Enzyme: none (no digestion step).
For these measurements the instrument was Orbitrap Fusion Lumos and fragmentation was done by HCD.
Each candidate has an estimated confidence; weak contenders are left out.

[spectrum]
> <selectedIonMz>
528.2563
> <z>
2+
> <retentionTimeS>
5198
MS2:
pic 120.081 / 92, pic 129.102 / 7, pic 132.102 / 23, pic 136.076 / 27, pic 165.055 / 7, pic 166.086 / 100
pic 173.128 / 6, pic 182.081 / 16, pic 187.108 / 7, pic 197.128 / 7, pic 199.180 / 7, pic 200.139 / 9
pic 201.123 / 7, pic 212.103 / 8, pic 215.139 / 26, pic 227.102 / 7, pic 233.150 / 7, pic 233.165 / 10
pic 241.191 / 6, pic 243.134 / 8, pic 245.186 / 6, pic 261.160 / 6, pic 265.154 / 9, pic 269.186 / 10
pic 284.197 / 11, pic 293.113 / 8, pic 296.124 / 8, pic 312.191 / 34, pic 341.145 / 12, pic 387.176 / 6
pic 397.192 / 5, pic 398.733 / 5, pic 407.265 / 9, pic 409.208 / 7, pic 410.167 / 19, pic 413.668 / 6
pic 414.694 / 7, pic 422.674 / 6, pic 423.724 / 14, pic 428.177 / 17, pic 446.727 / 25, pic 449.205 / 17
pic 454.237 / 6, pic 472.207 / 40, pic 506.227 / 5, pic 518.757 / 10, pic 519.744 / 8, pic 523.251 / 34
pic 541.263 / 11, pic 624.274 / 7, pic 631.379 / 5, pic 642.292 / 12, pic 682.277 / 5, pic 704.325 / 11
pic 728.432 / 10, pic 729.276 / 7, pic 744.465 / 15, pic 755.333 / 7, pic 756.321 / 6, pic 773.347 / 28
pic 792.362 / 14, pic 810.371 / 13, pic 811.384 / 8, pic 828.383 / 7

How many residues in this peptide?
9 amino acid residues.

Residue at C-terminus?
F = phenylalanine.

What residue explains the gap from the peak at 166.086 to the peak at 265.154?
The peaks are 99.068 apart, matching valine (V) with residue mass 99.068.

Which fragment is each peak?
mz,ion
166.086,y1
120.081,imm. F
523.251,b5-H2O
773.347,b7-H2O
136.076,imm. Y
410.167,b4-H2O
428.177,b4
341.145,b3
541.263,b5
704.325,b6
265.154,y2
212.103,b2
519.744,precursor-NH3^2
201.123,int SI
227.102,int PE
187.108,int SV
173.128,int SI-CO

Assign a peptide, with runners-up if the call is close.
NPESIYSVF
Certainty: confident

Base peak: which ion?
The identity of the m/z 166.086 peak is y1: the last residue (F), charge 1+.

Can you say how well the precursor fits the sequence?
Compared with the calculated m/z (528.2558), the error amounts to +0.9 ppm.